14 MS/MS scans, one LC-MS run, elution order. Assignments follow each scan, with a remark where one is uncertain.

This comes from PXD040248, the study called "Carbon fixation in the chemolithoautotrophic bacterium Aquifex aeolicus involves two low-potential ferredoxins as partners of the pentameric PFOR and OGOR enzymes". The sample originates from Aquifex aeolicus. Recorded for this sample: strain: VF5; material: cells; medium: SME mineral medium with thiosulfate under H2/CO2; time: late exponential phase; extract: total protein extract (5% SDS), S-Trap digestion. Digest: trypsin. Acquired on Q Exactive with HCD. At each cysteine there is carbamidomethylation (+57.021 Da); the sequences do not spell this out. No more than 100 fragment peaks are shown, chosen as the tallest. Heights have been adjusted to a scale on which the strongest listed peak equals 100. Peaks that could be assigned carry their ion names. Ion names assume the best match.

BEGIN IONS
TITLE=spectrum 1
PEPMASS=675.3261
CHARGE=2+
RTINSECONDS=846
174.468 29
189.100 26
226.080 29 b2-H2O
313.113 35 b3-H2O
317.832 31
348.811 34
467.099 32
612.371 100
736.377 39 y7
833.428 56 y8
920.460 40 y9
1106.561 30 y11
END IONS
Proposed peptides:
* NESVSPPGSHKPN: 90%
Chemical formula: C56H88N18O21 | Protein match: Tryptophan synthase beta chain 2 (trpB2, O67409) | Residues: 100-112 | Order taken from the database: N1-E2, S3-V4, P7-N13

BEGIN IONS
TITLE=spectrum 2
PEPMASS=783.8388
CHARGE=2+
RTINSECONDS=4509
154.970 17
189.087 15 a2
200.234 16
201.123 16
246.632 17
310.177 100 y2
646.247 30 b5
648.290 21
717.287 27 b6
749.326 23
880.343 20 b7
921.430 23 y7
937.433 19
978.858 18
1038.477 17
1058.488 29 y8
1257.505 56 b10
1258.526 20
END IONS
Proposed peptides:
* DTYEHAYYVDYK: 85%
Chemical formula: C73H95N15O24 | Protein match: Superoxide dismutase [Fe] (sodB, O67470) | Residues: 164-175 | Order taken from the database: D1-E4, Y8-D10, Y11-K12

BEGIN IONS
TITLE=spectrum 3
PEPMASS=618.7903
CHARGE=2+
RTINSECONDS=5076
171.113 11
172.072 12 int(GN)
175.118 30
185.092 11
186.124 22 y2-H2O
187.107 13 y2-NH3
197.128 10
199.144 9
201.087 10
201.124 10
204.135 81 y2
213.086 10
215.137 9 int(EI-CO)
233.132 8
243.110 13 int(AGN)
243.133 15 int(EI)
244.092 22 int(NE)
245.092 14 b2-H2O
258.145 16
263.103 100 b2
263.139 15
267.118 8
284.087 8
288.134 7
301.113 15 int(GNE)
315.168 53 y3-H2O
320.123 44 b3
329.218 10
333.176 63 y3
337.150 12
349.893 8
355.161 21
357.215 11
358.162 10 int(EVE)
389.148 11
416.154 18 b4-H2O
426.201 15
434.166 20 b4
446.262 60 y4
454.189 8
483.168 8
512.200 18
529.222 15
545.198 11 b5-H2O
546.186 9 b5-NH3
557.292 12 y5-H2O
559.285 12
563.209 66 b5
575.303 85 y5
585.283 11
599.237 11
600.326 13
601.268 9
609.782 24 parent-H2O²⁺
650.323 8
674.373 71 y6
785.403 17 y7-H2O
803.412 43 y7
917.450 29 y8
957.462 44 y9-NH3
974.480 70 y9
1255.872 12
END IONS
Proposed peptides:
* (fo)-YAGNEVEIEGK: 90%
Chemical formula: C53H81N13O21 | Protein match: Co-chaperonin GroES (groES, O67942) | Residues: 71-81 | Order taken from the database: Y1-A2, G10-K11

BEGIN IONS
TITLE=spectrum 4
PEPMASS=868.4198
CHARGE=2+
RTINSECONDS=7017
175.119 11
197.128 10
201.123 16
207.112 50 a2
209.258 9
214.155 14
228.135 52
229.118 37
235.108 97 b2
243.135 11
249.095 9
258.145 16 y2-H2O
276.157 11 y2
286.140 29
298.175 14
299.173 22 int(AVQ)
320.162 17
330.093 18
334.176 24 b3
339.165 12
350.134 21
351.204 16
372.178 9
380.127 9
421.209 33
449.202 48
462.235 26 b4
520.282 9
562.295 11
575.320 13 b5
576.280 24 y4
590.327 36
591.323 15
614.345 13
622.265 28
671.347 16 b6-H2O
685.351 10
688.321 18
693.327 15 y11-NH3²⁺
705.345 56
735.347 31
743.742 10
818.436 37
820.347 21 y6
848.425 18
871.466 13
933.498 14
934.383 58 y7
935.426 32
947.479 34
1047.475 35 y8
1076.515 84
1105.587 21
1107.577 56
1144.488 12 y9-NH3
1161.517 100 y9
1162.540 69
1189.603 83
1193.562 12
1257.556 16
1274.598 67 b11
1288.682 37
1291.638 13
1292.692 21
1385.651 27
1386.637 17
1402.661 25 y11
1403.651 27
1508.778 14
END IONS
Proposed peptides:
* YAVQLNINDENWEK: 99%
Chemical formula: C77H114N20O26 | Protein match: Uncharacterized protein (aq_809, O66992) | Residues: 53-66 | Order taken from the database: Y1-A2, D9-E10, E13-K14

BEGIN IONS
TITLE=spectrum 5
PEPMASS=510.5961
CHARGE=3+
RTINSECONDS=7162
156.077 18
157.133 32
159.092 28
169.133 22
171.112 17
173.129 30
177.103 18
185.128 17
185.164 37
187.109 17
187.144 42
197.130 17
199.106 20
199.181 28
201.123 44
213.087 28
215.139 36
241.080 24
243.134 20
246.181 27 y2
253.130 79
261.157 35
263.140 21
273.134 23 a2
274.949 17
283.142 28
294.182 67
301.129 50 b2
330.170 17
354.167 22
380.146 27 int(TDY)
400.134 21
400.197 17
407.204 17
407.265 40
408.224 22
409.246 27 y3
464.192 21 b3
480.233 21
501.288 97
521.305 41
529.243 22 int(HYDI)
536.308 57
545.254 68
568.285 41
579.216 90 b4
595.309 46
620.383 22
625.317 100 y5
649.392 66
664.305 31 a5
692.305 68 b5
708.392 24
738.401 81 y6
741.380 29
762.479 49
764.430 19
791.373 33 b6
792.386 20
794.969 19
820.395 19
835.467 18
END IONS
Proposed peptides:
* YHYDIVITDYVK via the M+1 peak: 99%
Chemical formula: C73H105N15O21 | Protein match: Ribonuclease HII (rnhB, O67768) | Residues: 103-114 | Order taken from the database: Y1-H2, T8-D9, V11-K12

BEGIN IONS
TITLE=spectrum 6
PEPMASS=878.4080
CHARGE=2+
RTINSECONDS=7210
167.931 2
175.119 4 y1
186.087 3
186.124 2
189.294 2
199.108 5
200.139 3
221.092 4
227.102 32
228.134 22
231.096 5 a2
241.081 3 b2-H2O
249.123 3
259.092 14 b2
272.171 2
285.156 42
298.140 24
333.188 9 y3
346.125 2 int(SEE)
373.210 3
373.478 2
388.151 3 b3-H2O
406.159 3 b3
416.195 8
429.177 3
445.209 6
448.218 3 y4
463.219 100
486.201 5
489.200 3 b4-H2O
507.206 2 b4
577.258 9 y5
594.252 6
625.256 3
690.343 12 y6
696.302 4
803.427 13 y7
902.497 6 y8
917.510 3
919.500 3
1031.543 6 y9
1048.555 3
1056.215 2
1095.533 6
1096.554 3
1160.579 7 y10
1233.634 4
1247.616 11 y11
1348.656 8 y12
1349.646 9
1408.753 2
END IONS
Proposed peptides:
* EEFTSEEVLLEDTGR via the M+2 peak: 90%
Chemical formula: C74H116N18O31 | Protein match: lipoate--protein ligase (aq_1952, O67765) | Residues: 233-247 | Order taken from the database: T13-G14

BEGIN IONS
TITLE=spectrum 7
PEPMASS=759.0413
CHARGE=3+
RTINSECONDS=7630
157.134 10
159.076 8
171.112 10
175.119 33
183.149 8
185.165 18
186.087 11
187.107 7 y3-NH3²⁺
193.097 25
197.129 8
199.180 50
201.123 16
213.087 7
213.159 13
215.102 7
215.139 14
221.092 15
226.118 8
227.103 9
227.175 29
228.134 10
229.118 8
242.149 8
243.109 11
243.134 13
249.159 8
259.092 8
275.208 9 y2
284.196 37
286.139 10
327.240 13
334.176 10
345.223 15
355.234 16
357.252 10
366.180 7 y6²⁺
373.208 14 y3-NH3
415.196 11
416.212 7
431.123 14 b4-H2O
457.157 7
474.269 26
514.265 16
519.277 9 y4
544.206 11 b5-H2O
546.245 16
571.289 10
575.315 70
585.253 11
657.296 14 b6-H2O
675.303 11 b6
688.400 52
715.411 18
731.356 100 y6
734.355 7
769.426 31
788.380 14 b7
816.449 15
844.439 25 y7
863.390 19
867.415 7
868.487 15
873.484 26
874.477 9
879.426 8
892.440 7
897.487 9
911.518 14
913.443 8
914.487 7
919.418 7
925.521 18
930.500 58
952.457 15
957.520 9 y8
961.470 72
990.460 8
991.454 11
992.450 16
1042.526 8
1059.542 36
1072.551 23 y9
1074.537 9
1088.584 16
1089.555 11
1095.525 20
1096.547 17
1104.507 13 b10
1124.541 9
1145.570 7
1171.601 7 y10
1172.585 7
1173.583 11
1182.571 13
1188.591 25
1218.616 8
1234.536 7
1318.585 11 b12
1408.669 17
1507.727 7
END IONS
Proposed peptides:
* EN(deam)GM(ox)IIINSDVDIIPDEDKK: 85%
Chemical formula: C96H159N23O38S | Protein match: Ferredoxin oxidoreductase gamma subunit (forG2, O67231) | Residues: 96-115 | Order taken from the database: E1-I6, N8-D10, P15-D16, E17-D18

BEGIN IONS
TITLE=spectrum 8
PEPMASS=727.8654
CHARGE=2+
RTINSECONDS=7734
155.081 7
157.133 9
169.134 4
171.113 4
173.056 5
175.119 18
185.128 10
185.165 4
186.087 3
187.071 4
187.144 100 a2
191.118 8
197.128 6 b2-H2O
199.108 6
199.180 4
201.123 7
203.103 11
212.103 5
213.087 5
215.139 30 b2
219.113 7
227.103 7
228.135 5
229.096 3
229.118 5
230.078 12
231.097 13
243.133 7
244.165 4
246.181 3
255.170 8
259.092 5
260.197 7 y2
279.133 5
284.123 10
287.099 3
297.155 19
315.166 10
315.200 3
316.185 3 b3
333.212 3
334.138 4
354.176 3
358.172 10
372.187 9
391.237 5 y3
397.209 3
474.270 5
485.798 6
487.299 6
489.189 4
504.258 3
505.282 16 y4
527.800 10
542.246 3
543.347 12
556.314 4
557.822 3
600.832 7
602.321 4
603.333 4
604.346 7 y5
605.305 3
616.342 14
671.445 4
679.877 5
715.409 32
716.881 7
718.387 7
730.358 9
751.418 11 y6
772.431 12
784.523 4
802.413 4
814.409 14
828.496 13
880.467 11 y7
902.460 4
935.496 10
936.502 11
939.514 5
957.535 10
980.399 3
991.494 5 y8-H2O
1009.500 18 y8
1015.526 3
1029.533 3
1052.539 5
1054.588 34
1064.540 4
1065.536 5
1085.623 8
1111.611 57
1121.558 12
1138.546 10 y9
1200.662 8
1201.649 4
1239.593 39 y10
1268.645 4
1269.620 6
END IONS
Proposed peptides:
* TITEEEFVNMIK via the M+1 peak: 99%
Chemical formula: C64H104N14O22S | Protein match: DNA ligase (ligA, O66880) | Residues: 686-697 | Order taken from the database: T1-I2, I11-K12

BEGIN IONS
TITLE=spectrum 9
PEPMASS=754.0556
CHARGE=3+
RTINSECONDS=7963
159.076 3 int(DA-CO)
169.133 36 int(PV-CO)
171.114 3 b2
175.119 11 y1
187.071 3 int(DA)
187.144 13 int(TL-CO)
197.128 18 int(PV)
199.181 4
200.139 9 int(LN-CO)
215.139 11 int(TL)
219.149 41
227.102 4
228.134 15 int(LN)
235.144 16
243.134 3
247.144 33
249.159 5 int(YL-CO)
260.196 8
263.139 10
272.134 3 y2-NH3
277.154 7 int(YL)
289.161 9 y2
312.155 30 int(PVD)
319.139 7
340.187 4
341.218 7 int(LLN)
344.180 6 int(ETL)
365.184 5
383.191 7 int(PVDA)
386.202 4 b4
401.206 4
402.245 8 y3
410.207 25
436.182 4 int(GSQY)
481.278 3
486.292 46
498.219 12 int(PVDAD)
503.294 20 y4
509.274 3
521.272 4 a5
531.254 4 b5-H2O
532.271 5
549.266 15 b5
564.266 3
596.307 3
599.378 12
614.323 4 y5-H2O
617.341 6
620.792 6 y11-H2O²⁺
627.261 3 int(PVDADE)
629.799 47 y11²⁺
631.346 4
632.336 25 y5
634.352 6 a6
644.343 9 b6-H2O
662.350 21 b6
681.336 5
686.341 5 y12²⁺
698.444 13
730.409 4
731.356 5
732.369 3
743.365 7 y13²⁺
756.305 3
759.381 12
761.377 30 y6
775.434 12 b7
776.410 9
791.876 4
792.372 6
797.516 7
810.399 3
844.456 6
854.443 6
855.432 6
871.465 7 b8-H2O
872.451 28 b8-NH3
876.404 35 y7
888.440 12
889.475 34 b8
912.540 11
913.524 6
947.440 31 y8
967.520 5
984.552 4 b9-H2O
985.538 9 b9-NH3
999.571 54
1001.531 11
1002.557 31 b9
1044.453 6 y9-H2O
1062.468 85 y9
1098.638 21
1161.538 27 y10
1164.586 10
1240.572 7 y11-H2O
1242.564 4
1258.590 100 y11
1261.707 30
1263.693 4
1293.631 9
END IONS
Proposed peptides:
* IGSQYLLNIPVDADEETLNR: 99%
Chemical formula: C98H158N26O35 | Protein match: Chaperone protein ClpB (clpB, O67588) | Residues: 841-860 | Order taken from the database: I1-G2, S3-Q4

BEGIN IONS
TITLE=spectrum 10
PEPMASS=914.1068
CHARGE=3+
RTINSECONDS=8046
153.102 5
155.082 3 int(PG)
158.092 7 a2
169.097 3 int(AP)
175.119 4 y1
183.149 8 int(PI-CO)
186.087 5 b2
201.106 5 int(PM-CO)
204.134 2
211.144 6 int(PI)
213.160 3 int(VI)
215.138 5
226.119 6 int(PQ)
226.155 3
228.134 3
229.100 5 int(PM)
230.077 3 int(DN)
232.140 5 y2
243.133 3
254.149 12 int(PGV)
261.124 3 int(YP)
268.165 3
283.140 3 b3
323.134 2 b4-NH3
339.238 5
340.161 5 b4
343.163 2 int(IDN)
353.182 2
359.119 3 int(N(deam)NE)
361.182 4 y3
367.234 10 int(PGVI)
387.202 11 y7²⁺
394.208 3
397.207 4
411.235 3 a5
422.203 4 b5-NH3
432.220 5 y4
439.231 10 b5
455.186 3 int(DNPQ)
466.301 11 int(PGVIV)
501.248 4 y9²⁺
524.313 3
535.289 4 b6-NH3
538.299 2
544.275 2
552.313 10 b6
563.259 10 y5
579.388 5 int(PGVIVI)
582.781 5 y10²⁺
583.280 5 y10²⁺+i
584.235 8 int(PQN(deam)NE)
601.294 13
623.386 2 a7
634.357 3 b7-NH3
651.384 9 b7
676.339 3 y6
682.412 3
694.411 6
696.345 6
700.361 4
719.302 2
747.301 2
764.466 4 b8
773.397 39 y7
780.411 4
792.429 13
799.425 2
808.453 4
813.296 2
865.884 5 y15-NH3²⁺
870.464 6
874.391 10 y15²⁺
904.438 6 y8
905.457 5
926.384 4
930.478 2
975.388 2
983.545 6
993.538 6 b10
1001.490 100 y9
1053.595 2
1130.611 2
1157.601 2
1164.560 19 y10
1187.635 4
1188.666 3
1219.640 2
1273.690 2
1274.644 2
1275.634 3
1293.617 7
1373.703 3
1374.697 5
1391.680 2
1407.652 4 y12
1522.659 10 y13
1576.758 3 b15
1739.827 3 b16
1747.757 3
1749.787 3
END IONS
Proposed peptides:
* NAPGVIVIDNPQN(deam)NEYPMPIMAEGR: 65%
* NAPGVIVIDNPQNN(deam)EYPMPIMAEGR: 25%
Protein match: Aspartate-semialdehyde dehydrogenase (asd, O67716) | Residues: 268-292

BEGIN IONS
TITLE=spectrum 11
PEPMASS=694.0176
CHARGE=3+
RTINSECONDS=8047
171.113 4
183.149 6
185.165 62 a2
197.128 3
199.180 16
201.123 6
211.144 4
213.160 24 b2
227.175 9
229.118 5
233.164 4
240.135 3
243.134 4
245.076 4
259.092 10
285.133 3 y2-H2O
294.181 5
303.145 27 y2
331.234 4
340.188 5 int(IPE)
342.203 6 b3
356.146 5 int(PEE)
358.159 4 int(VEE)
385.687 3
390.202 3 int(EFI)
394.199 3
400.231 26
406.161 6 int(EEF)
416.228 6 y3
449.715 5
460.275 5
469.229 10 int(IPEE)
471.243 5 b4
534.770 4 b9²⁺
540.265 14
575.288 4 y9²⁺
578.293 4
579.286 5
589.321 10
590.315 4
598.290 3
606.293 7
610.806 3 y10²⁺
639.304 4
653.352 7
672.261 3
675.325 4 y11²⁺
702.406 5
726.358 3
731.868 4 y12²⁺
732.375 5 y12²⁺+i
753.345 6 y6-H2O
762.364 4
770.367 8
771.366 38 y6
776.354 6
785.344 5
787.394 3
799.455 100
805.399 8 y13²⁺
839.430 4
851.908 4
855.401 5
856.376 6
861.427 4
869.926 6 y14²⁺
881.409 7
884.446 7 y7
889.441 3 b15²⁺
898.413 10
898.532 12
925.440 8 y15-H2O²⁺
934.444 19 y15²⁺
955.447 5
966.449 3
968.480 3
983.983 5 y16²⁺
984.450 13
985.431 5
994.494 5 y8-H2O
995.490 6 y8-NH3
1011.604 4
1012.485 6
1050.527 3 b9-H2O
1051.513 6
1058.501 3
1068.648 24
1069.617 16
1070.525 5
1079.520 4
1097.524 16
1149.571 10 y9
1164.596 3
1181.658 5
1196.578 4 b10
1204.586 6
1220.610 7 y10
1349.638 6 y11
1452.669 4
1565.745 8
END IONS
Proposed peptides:
* IVEEFIEAHQIPEELHF: 99%
Chemical formula: C97H142N22O29 | Protein match: Polyribonucleotide nucleotidyltransferase (pnp, O66593) | Residues: 273-289 | Order taken from the database: P12-E14, H16-F17

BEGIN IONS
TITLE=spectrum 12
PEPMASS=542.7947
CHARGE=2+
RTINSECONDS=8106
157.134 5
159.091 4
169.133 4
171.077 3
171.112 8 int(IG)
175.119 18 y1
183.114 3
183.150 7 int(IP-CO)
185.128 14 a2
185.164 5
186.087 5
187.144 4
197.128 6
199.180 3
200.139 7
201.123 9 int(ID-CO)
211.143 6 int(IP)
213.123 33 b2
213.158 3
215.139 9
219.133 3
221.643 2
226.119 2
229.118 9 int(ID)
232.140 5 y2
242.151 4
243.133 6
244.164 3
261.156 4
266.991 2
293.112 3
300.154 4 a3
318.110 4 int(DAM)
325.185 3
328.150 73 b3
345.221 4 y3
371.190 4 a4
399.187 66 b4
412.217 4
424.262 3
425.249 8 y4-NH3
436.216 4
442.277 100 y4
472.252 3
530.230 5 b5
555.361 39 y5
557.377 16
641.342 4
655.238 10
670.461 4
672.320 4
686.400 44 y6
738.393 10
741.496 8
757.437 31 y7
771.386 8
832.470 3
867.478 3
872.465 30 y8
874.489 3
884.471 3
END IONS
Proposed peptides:
* (fo)-AIDAMIPIGR: 90%
Chemical formula: C47H81N13O14S | Protein match: ATP synthase subunit alpha (atpA, O66907) | Residues: 153-162 | Order taken from the database: A1-I2

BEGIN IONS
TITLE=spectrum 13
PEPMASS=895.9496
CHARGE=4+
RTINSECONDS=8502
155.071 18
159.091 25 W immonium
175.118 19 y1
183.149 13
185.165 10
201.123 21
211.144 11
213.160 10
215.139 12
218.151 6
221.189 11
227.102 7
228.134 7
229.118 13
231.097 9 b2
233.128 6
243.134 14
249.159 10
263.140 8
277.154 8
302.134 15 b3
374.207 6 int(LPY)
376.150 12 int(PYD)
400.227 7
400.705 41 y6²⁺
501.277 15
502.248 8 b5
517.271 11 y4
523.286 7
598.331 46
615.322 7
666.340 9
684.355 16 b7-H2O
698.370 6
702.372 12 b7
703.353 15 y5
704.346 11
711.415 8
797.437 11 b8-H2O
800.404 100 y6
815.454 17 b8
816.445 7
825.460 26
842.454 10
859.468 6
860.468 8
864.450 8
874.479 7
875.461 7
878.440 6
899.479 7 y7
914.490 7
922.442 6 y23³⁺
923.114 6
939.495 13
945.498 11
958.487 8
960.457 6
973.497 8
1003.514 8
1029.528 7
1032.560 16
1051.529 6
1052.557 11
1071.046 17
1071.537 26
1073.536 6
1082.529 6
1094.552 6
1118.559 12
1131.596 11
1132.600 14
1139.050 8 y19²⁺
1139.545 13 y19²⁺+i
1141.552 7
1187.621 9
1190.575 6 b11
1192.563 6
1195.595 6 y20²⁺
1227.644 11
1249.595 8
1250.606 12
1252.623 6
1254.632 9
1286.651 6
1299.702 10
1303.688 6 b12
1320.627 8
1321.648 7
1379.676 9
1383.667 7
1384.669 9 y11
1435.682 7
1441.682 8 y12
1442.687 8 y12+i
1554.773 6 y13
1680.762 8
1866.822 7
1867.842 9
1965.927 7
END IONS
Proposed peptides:
* TEAVTSLLPYDLGWENVHIGPSDWVPWLNDR via the M+1 peak: 85%
Chemical formula: C165H239N41O49 | Protein match: Myo-inositol-1-phosphate synthase GAPDH-like domain-containing protein (aq_1763, O67641) | Residues: 246-276 | Order taken from the database: T1-E2, V4-T5, S6-L7, P9-D11, G13-H18, P21-W24, L28-D30

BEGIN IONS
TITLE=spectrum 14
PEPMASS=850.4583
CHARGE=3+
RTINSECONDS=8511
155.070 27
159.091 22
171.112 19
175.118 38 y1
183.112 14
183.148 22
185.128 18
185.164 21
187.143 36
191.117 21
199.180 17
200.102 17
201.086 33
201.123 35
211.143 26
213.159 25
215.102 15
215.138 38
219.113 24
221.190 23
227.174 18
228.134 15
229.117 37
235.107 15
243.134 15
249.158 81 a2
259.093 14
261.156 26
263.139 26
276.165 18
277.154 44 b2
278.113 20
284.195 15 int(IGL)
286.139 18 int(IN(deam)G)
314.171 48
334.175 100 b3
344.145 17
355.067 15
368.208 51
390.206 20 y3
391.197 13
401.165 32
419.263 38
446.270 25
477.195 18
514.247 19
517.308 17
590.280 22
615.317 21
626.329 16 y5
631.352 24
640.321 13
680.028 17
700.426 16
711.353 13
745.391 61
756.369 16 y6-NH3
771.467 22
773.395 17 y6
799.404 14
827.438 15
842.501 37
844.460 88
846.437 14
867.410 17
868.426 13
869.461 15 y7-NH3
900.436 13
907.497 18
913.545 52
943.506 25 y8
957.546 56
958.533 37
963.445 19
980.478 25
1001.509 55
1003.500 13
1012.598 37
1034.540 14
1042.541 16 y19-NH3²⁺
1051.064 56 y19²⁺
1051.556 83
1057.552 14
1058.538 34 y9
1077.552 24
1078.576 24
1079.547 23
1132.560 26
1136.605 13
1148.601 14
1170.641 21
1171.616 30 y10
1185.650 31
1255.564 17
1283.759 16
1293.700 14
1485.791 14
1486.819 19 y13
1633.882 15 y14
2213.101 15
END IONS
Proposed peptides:
* YIGLPAGLEFTTLIN(deam)GIFHVSQR via the M+2 peak: 90%
Chemical formula: C119H183N29O33 | Protein match: Glutaredoxin-like protein (gua, O66753) | Residues: 97-119 | Order taken from the database: Y1-I2, P5-E9, T11-L13, G16-I17, H19-V20, S21-Q22